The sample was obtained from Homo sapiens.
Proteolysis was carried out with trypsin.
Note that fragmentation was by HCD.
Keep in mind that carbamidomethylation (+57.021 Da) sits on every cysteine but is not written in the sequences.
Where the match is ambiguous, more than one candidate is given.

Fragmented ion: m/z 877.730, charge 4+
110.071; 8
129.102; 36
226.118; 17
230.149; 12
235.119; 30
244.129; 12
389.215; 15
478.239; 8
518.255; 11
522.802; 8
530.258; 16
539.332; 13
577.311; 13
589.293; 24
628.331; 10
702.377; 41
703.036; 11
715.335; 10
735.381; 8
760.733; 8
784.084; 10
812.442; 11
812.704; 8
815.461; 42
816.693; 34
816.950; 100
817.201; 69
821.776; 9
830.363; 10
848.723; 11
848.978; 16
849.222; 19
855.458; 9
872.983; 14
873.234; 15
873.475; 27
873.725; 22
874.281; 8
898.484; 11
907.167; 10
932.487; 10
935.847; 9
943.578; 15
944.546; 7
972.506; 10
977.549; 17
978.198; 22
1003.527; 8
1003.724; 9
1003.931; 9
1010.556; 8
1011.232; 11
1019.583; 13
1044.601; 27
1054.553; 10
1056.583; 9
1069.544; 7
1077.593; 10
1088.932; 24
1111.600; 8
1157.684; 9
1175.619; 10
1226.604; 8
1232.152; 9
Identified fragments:
389.215: y5
518.255: y6 +E
589.293: y7 +A
702.377: y8 +L
815.461: y9 +I
1044.601: y11 +TK
522.802: y11++
1157.684: y12 +I
1019.583: y21++
977.549: y30+++
1010.556: y31+++ +V
848.723: y34++++ +KPH
244.129: b2 +DK
478.239: b4 +PH
577.311: b5 +V
628.331: b12++
735.381: b14++ +VD
703.036: b20+++
1175.619: b23++ +TAA
784.084: b23+++
1232.152: b24++ +I
821.776: b24+++
855.458: b25+++ +T
935.847: b27+++ +KI
129.102: y1-H2O
226.118: b2-H2O
872.983: parent-H2O++++
873.234: parent-NH3++++
110.071: imm(H)
848.978: y34++++ iso1
849.222: y34++++ iso2
Likeliest peptide: DKPHVNVGTIGHVDHGKTTLTAAITKILAEGGGAK as its M+1 isotope
Estimated probability: 90%
Competing matches: none
Chemical formula: C153H256N46O48
Calculated monoisotopic mass: 3505.9005 Da
Matched intensity: 45%
Bond coverage: 15 of 34
Source protein: Elongation factor Tu, mitochondrial (TUFM, P49411)
Organism: Homo sapiens
Residues the ladder does not order: P3-H4, N6-H12, V13-D14, H15-L20, T21-A23, G31-K35